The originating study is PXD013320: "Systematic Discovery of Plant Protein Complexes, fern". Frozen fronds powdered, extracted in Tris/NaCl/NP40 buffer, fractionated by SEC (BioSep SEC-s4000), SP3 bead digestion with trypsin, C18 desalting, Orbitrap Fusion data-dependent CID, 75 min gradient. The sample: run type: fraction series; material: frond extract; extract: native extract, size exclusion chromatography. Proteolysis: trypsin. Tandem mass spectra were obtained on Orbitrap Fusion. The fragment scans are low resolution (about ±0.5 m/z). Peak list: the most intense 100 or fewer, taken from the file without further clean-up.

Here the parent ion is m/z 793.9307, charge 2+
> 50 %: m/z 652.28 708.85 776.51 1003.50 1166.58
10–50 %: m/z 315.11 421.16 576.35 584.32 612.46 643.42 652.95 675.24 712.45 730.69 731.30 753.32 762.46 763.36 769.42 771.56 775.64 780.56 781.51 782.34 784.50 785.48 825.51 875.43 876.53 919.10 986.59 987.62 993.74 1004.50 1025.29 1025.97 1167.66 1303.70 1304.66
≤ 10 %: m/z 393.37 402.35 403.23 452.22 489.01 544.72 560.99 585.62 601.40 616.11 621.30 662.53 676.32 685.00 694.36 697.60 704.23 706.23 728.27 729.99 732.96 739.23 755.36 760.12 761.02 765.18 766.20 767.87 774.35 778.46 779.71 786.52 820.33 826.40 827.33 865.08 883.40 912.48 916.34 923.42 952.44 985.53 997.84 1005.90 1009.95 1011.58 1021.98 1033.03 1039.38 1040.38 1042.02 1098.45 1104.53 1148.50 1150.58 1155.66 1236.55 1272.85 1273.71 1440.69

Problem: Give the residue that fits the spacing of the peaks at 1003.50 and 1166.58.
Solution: The difference is 163.08, which corresponds to tyrosine (Y), residue mass 163.06.

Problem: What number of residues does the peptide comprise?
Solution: Residues: 15.

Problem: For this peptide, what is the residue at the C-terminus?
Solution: The residue is lysine (K).

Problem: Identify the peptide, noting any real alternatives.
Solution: GLIHYQLSVSSSPAK, probability 99%

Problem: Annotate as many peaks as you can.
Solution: y3 at 315.11; a4 at 393.37; y4 at 402.35; b4-H2O at 403.23; b4 at 421.16; y6 at 576.35; b5 at 584.32; y12^2+ at 652.28; b6-H2O at 694.36; y13^2+ at 708.85; b6 at 712.45; y8 at 762.46; y8 13C at 763.36; parent-H2O^2+ at 784.50; b7 at 825.51; b7 13C at 826.40; y9 at 875.43; y9 13C at 876.53; b8 at 912.48; y10-H2O at 985.53; y10-NH3 at 986.59; y10 at 1003.50; y10 13C at 1004.50; b9 at 1011.58; y11 at 1166.58; y11 13C at 1167.66; y12 at 1303.70; y12 13C at 1304.66; b14 at 1440.69

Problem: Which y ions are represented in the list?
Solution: y3, y4, y6, y8, y9, y10, y11, y12 and y13.

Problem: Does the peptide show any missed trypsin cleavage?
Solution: No, none.

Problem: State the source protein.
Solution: Germin-like protein (KP509_15G000200, A0A8T2T4Q7), residues 162 to 176.

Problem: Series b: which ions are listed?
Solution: b4, b5, b6, b7, b8, b9 and b14.